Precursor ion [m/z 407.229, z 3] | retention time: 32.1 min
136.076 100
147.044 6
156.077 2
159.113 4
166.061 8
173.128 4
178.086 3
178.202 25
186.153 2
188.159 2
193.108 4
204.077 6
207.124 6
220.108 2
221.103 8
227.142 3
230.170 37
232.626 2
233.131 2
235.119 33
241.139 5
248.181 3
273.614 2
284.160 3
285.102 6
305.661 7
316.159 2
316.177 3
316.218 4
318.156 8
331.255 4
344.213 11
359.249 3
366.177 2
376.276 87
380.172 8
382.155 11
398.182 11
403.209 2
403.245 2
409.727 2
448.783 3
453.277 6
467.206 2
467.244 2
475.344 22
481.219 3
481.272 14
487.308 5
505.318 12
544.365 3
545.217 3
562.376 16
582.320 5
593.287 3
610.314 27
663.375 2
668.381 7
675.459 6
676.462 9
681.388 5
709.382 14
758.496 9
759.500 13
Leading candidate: YPHM[+15.9949]LSVK[+229.1629] (confidence 0.99)
Calculated monoisotopic mass: 1218.6634 Da; Share of listed intensity explained: 58%; Cleavages seen: 5 of 7; From protein: U6 snRNA-associated Sm-like protein LSm2 (Lsm2, O35900); Protein positions: 51-58; Organism: Mus musculus; Precursor neutral mass: 1218.665 Da
Fragment ions:
* 136.076 = imm Y
* 207.124 = int. PH-CO
* 230.170 = whole tag
* 233.131 = a2
* 235.119 = int. PH
* 285.102 = int. HM[+15.9949]
* 359.249 = y1-NH3
* 376.276 = y1
* 380.172 = b3-H2O
* 382.155 = int. PHM[+15.9949]
* 398.182 = b3
* 475.344 = y2
* 481.219 = b4-CH4SO
* 544.365 = y3-H2O
* 545.217 = b4
* 562.376 = y3
* 675.459 = y4
* 758.496 = y5-CH4SO

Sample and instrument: Material from Mus musculus was analysed. Experimental condition: run type: fraction series; material: liver; genotype: Hlcs floxed; time: 24 h fasted; tmt mix: eGFP-injected control and iCre-injected Hlcs liver knockout; fraction: 15. Digestion was done with trypsin. MS/MS on Orbitrap Fusion Lumos, fragmentation by HCD.